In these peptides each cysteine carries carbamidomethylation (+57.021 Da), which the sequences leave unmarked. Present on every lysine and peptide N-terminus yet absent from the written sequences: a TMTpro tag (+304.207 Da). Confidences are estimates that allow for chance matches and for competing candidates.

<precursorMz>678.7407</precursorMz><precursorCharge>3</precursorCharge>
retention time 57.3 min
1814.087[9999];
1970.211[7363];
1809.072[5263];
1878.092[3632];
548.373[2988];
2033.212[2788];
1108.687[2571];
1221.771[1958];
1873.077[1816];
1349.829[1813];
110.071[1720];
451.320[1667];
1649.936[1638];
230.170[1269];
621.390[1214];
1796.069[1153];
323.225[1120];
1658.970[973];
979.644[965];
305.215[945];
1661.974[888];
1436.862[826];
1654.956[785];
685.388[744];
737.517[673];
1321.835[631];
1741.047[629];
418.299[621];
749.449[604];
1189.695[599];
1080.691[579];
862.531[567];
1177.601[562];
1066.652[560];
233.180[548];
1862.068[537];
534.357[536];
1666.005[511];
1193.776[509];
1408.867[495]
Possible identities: {"KLEELQSM(ox)K": "99%"}
Mods: oxidation on M8 | Calculated mass: 2033.2012 Da | Matched intensity: 27% | Bond coverage: 7 of 8 | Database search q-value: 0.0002 | Stretches of unproven order: L2-E3
Identified fragments:
1814.087[9999] unassigned;
1970.211[7363] unassigned;
1809.072[5263] unassigned;
1878.092[3632] unassigned;
548.373[2988] unassigned;
2033.212[2788] unassigned;
1108.687[2571] b4;
1221.771[1958] b5;
1873.077[1816] unassigned;
1349.829[1813] b6;
110.071[1720] unassigned;
451.320[1667] y1;
1649.936[1638] unassigned;
230.170[1269] unassigned;
621.390[1214] y3-CH4SO;
1796.069[1153] unassigned;
323.225[1120] unassigned;
1658.970[973] unassigned;
979.644[965] b3;
305.215[945] whole tag;
1661.974[888] unassigned;
1436.862[826] b7;
1654.956[785] unassigned;
685.388[744] y3;
737.517[673] b1;
1321.835[631] a6;
1741.047[629] unassigned;
418.299[621] unassigned;
749.449[604] y4-CH4SO;
1189.695[599] unassigned;
1080.691[579] a4;
862.531[567] y5-CH4SO;
1177.601[562] unassigned;
1066.652[560] unassigned;
233.180[548] unassigned;
1862.068[537] unassigned;
534.357[536] y2-CH4SO;
1666.005[511] unassigned;
1193.776[509] a5;
1408.867[495] a7

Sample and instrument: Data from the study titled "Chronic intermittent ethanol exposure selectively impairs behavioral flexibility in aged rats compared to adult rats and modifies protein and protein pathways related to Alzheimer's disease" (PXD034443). Biological source: Rattus norvegicus. Recorded for this sample: material: hippocampus; time: young adult (8 weeks old at start); tmt mix: ethanol gavage and water gavage rats; fraction: 9. Protein digestion was performed with trypsin. Spectrometer: Q Exactive HF.